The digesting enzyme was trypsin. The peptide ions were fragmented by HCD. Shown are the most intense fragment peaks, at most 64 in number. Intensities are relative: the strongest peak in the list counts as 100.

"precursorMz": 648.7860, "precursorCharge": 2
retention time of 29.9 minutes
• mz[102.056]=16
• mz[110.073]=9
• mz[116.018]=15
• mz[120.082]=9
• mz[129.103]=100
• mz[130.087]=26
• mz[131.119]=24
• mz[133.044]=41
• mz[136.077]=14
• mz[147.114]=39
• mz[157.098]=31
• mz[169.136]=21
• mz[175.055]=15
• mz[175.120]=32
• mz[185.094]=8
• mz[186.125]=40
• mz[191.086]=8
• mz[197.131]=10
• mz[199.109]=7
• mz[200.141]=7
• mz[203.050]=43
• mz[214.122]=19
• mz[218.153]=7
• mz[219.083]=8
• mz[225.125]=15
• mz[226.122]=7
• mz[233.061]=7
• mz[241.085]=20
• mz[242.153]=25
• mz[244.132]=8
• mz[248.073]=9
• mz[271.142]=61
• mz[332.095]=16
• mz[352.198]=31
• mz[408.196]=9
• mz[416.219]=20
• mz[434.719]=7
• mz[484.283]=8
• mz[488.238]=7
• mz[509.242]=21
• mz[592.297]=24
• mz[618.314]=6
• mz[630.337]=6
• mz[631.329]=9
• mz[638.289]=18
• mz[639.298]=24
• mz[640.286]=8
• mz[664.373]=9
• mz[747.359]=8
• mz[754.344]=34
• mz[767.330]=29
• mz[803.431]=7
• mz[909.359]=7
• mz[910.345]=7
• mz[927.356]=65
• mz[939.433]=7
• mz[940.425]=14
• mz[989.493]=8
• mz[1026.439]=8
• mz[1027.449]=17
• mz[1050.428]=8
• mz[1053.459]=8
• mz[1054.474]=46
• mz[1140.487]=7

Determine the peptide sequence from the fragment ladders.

In neutral form, the 2+ precursor at m/z 648.7860 has a mass of 1295.557 Da.

y ladder, starting at 19.018 for water plus a proton, read from the C-terminus:
y1 147.114: +128.096 = K
y3 408.196: +261.082 = a gap that fits C(+57.02) + T, or M(+15.99) + N (order open)
y4 509.242: +101.046 = T
y5 638.289: +129.047 = E
y6 767.330: +129.041 = a mass that would fit E
y7 927.356: +160.026 = C(+57.02)
y8 1026.439: +99.083 = V
y9 1140.487: +114.048 = N
What remains between the final y ion and the whole peptide (MH+)? 156.08 = a gap that fits G + V (order open)

b series, N-terminal residue first, counted from a proton (1.007):
b 157.098: +156.091 = a gap that fits R, or G + V (order open)
b 271.142: +114.044 = N

Result: <156.091>NVC[Carbamidomethyl]<129.041>ET<261.082>K, incomplete where a mass is shown.

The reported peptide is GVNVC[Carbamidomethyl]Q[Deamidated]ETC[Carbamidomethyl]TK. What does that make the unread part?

GV accounts for the 156.091 gap (calc. 156.090).
Q[Deamidated] accounts for the 129.041 gap (calc. 129.043).
C[Carbamidomethyl]T accounts for the 261.082 gap (calc. 261.078).
Peptide mass: 1295.549 Da (calculated).

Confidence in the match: almost certain
Peak assignments: a2+ = 129.103 | y7+ = 927.356 | b3+ = 271.142 | immonium C(cam) = 133.044 | y1+ = 147.114 | b2+ = 157.098 | b4-H2O+ = 352.198 | y6+ = 767.330 | y1-NH3+ = 130.087 | y4+ = 509.242 | y5+ = 638.289 | immonium E = 102.056 | y3+ = 408.196 | precursor-NH3++ = 640.286 | y8+ = 1026.439 | y7-H2O+ = 909.359 | y7-NH3+ = 910.345 | y9+ = 1140.487